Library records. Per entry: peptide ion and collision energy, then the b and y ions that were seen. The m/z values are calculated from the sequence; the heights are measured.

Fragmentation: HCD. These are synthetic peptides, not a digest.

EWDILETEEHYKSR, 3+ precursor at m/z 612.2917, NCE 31
175.119 : 4.2 "y1"
262.151 : 5.9 "y2"
316.129 : 2.8 "b2"
345.688 : 4.1 "y5++"
390.246 : 7.5 "y3"
410.209 : 4.3 "y6++"
431.156 : 3.4 "b3"
474.730 : 4.5 "y7++"
525.254 : 34.8 "y8++"
544.240 : 0.7 "b4"
553.309 : 11.3 "y4"
589.775 : 49.1 "y9++"
646.318 : 100.0 "y10++"
690.368 : 12.2 "y5"
702.859 : 18.4 "y11++"
760.373 : 37.2 "y12++"
819.411 : 10.2 "y6"
853.413 : 2.6 "y13++"
948.453 : 6.2 "y7"
1049.501 : 13.1 "y8"
1178.544 : 7.3 "y9"
1291.628 : 0.8 "y10"

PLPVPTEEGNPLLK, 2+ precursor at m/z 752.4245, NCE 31
147.113 : 3.8 "y1"
211.144 : 35.7 "b2"
260.197 : 3.5 "y2"
308.197 : 18.7 "b3"
373.281 : 0.3 "y3"
407.265 : 15.5 "b4"
470.334 : 7.3 "y4"
500.769 : 0.7 "y9++"
504.318 : 0.8 "b5"
549.295 : 100.0 "y10++"
584.377 : 1.1 "y5"
598.830 : 4.2 "y11++"
641.398 : 5.7 "y6"
647.356 : 17.1 "y12++"
703.898 : 5.9 "y13++"
734.408 : 0.4 "b7"
770.441 : 4.5 "y7"
863.451 : 0.3 "b8"
899.483 : 5.4 "y8"
1000.531 : 5.5 "y9"
1034.515 : 3.1 "b10"
1097.584 : 73.5 "y10"
1196.652 : 3.6 "y11"
1244.652 : 0.5 "b12"
1293.705 : 22.5 "y12"
1406.789 : 0.6 "y13"

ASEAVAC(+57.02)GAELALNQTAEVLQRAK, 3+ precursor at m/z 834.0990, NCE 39
147.113 : 4.7 "y1"
159.076 : 35.1 "b2"
218.150 : 2.6 "y2"
288.119 : 100.0 "b3"
359.156 : 68.1 "b4"
374.251 : 17.4 "y3"
457.775 : 1.2 "y8++"
458.225 : 9.8 "b5"
502.310 : 20.0 "y4"
529.262 : 3.0 "b6"
615.394 : 32.8 "y5"
629.349 : 3.6 "y11++"
685.891 : 1.7 "y12++"
714.462 : 31.7 "y6"
721.410 : 3.1 "y13++"
777.952 : 3.3 "y14++"
843.505 : 18.9 "y7"
906.502 : 1.4 "y17++"
914.542 : 27.9 "y8"
946.393 : 1.3 "b10"
986.518 : 1.5 "y18++"
1015.589 : 35.2 "y9"
1022.036 : 1.8 "y19++"
1071.570 : 1.2 "y20++"
1143.648 : 22.2 "y10"
1257.691 : 45.4 "y11"
1370.775 : 31.5 "y12"
1441.812 : 29.8 "y13"
1554.896 : 10.4 "y14"
1683.939 : 4.9 "y15"
1754.976 : 1.4 "y16"
1811.997 : 2.6 "y17"

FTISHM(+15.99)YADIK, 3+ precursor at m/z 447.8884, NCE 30
147.113 : 45.1 "y1"
249.123 : 19.2 "b2"
260.197 : 100.0 "y2"
375.224 : 2.8 "y3"
446.261 : 4.5 "y4"
447.213 : 18.7 "y7++"
490.729 : 38.3 "y8++"
547.271 : 19.7 "y9++"
597.795 : 20.5 "y10++"
609.324 : 12.6 "y5"
733.334 : 1.2 "b6"
756.360 : 15.0 "y6"
893.419 : 4.9 "y7"
980.451 : 15.2 "y8"

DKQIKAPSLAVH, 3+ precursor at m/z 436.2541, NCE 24
156.077 : 46.6 "y1"
244.129 : 13.1 "b2"
255.145 : 6.7 "y2"
307.187 : 2.8 "b5++"
312.179 : 100.0 "y6++"
326.182 : 9.0 "y3"
342.706 : 29.5 "b6++"
347.698 : 17.9 "y7++"
372.188 : 12.3 "b3"
391.232 : 6.4 "b7++"
411.745 : 8.6 "y8++"
434.748 : 2.6 "b8++"
439.266 : 9.8 "y4"
468.287 : 21.1 "y9++"
485.272 : 17.0 "b4"
491.290 : 2.6 "b9++"
526.298 : 21.6 "y5"
526.809 : 8.9 "b10++"
532.317 : 27.7 "y10++"
576.343 : 4.2 "b11++"
613.367 : 9.3 "b5"
623.351 : 45.8 "y6"
684.404 : 18.1 "b6"
694.388 : 15.1 "y7"
822.483 : 2.8 "y8"
1052.610 : 2.7 "b10"

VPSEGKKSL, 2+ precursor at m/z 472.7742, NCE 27
132.102 : 0.6 "y1"
197.128 : 5.1 "b2"
219.134 : 2.8 "y2"
284.160 : 0.7 "b3"
331.198 : 0.2 "y6++"
347.229 : 1.7 "y3"
363.711 : 1.0 "b7++"
374.714 : 4.2 "y7++"
407.227 : 1.9 "b8++"
413.203 : 0.9 "b4"
423.240 : 100.0 "y8++"
475.324 : 0.4 "y4"
532.345 : 3.3 "y5"
598.320 : 1.1 "b6"
661.388 : 3.6 "y6"
726.414 : 1.9 "b7"
748.420 : 19.7 "y7"
813.446 : 0.2 "b8"
845.473 : 10.6 "y8"